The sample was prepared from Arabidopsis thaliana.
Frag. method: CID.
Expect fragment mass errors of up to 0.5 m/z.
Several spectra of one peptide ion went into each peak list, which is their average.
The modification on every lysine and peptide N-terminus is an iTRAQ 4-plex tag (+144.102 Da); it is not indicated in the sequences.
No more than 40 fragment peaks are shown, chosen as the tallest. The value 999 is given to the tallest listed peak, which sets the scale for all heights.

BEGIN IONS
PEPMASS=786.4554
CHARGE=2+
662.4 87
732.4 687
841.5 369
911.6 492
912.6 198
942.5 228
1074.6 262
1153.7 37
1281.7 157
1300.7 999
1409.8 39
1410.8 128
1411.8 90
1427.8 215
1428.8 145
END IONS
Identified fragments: 911.6: y7, 1074.6: y8 +Y, 732.4: b5, 942.5: b7 +PL, 1281.7: b10 +PIE, 912.6: y7+i
Ranking:
- QPQYAPLPIEK (99%)
PTMs: only the fixed ones | Elemental formula: C68[13C]6H118N16[15N]2O19 | Monoisotopic mass: 1570.8963 Da | Bond coverage: 5 of 10 | Protein match: ATP synthase subunit alpha, mitochondrial (ATPA, P92549)